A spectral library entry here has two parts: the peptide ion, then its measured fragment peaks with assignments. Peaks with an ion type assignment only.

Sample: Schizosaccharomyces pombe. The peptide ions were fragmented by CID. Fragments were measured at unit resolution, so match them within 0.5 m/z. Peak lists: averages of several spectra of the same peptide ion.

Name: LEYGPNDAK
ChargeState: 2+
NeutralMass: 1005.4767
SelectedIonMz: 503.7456
mzs: [215.10, 218.10, 243.10, 382.70, 406.20, 463.20, 544.20, 601.20, 602.30, 764.30, 765.40, 789.30, 790.20, 893.30]
intensities: [138, 27, 243, 69, 49, 24, 76, 229, 39, 999, 213, 43, 14, 23]
label: ["a(2)", "y(2)", "b(2)", "y(7)²⁺", "b(3)", "b(4)", "y(5)", "y(6)", "y(6)+i", "y(7)", "y(7)+i", "b(7)", "b(7)+i", "y(8)"]
Est. probability: 99%

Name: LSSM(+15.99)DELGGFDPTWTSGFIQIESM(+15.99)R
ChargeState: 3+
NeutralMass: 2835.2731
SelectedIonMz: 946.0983
mzs: [409.20, 538.20, 539.30, 651.30, 661.40, 736.10, 779.40, 780.50, 834.90, 871.00, 892.60, 973.10, 1023.30, 1035.40, 1053.30, 1054.40, 1079.60, 1096.50, 1150.30, 1168.30, 1169.40, 1183.70, 1201.60, 1214.30, 1284.50, 1366.50, 1552.60, 1553.50]
intensities: [344, 314, 148, 362, 78, 145, 668, 206, 310, 86, 999, 169, 355, 187, 521, 238, 181, 160, 762, 471, 238, 181, 80, 391, 214, 76, 181, 152]
label: ["y(3)", "y(4)", "y(4)+i", "y(5)", "b(6)-H2O", "y(12)²⁺", "y(6)", "y(6)+i", "y(14)²⁺", "b(16)²⁺", "y(15)²⁺ or y(7)", "b(18)²⁺", "y(18)²⁺", "b(10)-H2O", "b(10)", "b(10)+i", "y(19)²⁺ or y(9)-NH3", "y(9)", "b(21)²⁺", "b(11)", "b(11)+i", "y(10)", "y(21)²⁺", "b(22)²⁺", "y(11)", "b(13)", "b(14)", "b(14)+i"]
Est. probability: 99%

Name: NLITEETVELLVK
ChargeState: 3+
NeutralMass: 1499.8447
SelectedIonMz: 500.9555
mzs: [147.10, 200.10, 228.10, 246.20, 341.20, 350.80, 359.30, 401.30, 441.80, 472.40, 473.30, 572.00, 580.80, 601.40, 602.40, 628.50, 637.60, 678.00, 700.50, 701.50, 801.40, 802.50]
intensities: [22, 127, 165, 57, 105, 92, 44, 151, 195, 100, 37, 262, 57, 351, 90, 999, 324, 133, 207, 61, 117, 43]
label: ["y(1)", "a(2)", "b(2)", "y(2)", "b(3)", "b(6)²⁺ or y(6)²⁺", "y(3)", "y(7)²⁺ or b(7)²⁺", "b(8)-H2O²⁺", "y(4)", "y(4)+i", "b(10)²⁺ or y(10)-H2O²⁺", "y(10)²⁺", "y(5)", "y(5)+i", "b(11)²⁺", "y(11)²⁺", "b(12)²⁺", "y(6)", "y(6)+i", "b(7)", "b(7)+i"]
Est. probability: 99%

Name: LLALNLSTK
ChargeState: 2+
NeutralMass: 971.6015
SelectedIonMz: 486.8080
mzs: [199.20, 227.20, 248.20, 298.20, 335.20, 383.30, 411.30, 448.30, 562.40, 563.50, 638.40, 675.40, 676.40, 746.40, 747.50, 859.50]
intensities: [129, 156, 13, 42, 32, 20, 22, 20, 96, 10, 14, 121, 16, 999, 113, 31]
label: ["a(2)", "b(2)", "y(2)", "b(3)", "y(3)", "a(4)", "b(4)", "y(4)", "y(5)", "y(5)+i", "b(6)", "y(6)", "y(6)+i", "y(7)", "y(7)+i", "y(8)"]
Est. probability: 99%